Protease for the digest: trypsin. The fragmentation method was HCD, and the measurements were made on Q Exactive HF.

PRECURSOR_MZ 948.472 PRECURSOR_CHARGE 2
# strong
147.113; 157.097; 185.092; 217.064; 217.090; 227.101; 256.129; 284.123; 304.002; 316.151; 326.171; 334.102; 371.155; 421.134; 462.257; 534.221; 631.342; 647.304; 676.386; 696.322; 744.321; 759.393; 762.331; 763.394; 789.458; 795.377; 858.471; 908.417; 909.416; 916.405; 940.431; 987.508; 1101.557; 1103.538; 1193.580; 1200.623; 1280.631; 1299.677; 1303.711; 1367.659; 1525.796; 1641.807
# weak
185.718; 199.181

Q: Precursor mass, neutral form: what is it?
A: Applying (m/z − 1.00728) × 2 yields 1894.929 Da.

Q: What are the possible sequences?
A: SPADPEVVNEVQQNELK
ID confidence: 0.99

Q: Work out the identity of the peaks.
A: [(147.113, "y(1)"), (157.097, "a(2)"), (185.092, "b(2)"), (227.101, "int(PE)"), (256.129, "b(3)"), (284.123, "int(PAD)"), (326.171, "int(PEV)"), (371.155, "b(4)"), (631.342, "y(5)"), (696.322, "b(7)"), (759.393, "y(6)"), (763.394, "y(13)^2"), (795.377, "b(8)"), (858.471, "y(7)"), (909.416, "b(9)"), (987.508, "y(8)"), (1101.557, "y(9)"), (1200.623, "y(10)"), (1299.677, "y(11)"), (1525.796, "y(13)")]

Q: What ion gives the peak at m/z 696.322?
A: m/z 696.322 corresponds to b(7), i.e. the first 7 residues (SPADPEV), charge 1+.